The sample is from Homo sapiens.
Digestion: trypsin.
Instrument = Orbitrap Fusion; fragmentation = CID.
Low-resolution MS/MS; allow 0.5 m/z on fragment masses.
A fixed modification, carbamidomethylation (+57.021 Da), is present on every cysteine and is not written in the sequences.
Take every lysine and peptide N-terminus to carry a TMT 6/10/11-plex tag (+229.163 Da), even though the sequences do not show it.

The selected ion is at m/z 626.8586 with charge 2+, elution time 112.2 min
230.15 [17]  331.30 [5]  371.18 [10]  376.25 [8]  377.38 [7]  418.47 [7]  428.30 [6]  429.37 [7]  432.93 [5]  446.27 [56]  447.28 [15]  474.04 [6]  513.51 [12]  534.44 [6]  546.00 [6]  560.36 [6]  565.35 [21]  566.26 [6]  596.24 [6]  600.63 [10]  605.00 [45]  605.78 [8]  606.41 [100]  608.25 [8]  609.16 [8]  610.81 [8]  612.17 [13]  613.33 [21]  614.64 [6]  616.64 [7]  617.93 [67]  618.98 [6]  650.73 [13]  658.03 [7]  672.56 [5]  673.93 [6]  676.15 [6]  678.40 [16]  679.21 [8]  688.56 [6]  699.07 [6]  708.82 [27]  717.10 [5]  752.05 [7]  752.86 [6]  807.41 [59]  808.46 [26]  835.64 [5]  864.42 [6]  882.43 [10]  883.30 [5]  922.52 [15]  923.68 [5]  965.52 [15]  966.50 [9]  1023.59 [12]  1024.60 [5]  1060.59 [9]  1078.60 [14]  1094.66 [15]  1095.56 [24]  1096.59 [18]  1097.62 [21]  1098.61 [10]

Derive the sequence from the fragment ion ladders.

Converting the precursor at m/z 626.8586 (2+) to neutral mass gives 1251.703 Da.

Stepping through the b ions from the N-terminus, beginning from a proton (1.007):
b1 331.30: +330.29 = T with the terminal +229.16
b3 565.35: +234.05 = a gap that fits A + Y, or F + S, or H + P, or M(+15.99) + S (order open)
b4 678.40: +113.05 = L/I
b5 807.41: +129.01 = E
b6 864.42: +57.01 = G
b7 965.52: +101.10 = T
b8 1078.60: +113.08 = L/I
From the last b ion to the whole peptide (MH+, less water): 156.10 = R

These singly charged ions give only part of the sequence: T[gap 234.05]LEGTLR. L is written for L/I.

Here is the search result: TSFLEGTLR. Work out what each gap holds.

234.05 Da is SF, whose residues add up to 234.100.
Total: 1251.703 Da calculated, 1251.703 Da from the precursor.

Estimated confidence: high
Matched peaks: 617.93 [parent-H2O++]; 807.41 [b5+]; 446.27 [y4+]; 808.46 [b5+ 13C]; 565.35 [b3+]; 678.40 [b4+]; 965.52 [b7+]; 922.52 [y8+]; 447.28 [y4+ 13C]; 1078.60 [b8+]; 371.18 [y3-H2O+]; 1060.59 [b8-H2O+]; 966.50 [b7+ 13C]; 679.21 [b4+ 13C]; 864.42 [b6+]; 428.30 [y4-H2O+]; 566.26 [b3+ 13C]; 923.68 [y8+ 13C]; 331.30 [b1+]